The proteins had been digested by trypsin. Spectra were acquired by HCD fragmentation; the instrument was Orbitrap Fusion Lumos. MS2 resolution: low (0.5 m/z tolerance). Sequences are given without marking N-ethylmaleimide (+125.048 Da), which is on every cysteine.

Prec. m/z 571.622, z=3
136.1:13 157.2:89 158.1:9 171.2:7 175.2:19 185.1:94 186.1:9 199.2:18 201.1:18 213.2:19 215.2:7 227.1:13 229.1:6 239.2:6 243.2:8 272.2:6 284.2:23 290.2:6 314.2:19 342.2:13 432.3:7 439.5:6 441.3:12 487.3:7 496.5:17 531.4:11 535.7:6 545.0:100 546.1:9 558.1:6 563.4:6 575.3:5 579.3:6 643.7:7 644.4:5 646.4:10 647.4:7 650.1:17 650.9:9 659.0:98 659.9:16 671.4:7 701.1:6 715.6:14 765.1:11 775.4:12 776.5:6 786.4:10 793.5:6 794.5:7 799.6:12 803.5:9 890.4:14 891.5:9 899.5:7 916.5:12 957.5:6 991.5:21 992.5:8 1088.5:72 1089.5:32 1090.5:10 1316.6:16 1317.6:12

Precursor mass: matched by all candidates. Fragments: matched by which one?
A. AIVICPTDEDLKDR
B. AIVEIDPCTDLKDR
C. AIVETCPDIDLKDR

Answer: A
Tally of matched b and y ions: 16 for A, 9 for B and 9 for C.

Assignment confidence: high, 99%
Peak labels: a2+ or y1-H2O+ at 157.2 | y1+ at 175.2 | b2+ at 185.1 | b4++ at 199.2 | y2-H2O+ at 272.2 | b3+ at 284.2 | y2+ at 290.2 | y8-H2O++ at 487.3 | y8++ at 496.5 | y4+ at 531.4 | y9++ at 545.0 | y5+ at 646.4 | y10++ at 659.0 | y11++ at 715.6 | y12++ at 765.1 | y6+ at 775.4 | y6+ isotope at 776.5 | y7+ at 890.4 | y7+ isotope at 891.5 | y8+ at 991.5 | y8+ isotope at 992.5 | y9+ at 1088.5 | y9+ isotope at 1089.5 | y10+ at 1316.6 | y10+ isotope at 1317.6